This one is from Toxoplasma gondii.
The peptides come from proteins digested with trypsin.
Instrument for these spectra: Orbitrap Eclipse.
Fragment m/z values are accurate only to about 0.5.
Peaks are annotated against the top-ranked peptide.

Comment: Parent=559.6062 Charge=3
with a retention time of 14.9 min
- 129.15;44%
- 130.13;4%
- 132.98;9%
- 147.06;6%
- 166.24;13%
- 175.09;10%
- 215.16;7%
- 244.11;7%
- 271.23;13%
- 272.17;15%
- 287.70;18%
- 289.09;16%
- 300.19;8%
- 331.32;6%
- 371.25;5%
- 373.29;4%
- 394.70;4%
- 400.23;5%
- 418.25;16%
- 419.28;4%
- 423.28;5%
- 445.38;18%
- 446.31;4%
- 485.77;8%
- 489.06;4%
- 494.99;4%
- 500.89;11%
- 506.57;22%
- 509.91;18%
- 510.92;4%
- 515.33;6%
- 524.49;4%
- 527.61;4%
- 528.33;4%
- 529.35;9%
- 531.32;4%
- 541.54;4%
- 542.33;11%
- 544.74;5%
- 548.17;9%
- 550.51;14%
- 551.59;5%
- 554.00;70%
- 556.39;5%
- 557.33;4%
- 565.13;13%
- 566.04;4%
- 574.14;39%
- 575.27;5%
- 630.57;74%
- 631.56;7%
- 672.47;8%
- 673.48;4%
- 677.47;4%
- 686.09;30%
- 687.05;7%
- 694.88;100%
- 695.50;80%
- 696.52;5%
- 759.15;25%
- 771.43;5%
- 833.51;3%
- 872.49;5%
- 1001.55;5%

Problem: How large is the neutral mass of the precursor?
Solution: First m/z − 1.00728, then × 3: 1675.797 Da.

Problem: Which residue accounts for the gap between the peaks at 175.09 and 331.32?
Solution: Gap of 156.23 observed, consistent with residue mass 156.10 for arginine (R).

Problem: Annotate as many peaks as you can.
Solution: 132.98 = a1 | 166.24 = y2++ | 175.09 = y1 | 271.23 = b2-H2O | 272.17 = b2-NH3 | 287.70 = y4++ | 289.09 = b2 | 331.32 = y2 | 400.23 = b3-H2O | 418.25 = b3 | 419.28 = b3 13C | 445.38 = y7++ or b7++ | 506.57 = y12+++ | 509.91 = y8++ | 531.32 = b4 | 554.00 = prec-H2O+++ | 574.14 = y4 or y9++ | 630.57 = y10++ | 686.09 = y11-H2O++ | 694.88 = y11++ | 759.15 = y12++

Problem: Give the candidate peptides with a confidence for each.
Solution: {"C[Carbamidomethyl]KELQETVDNERR": "99%"}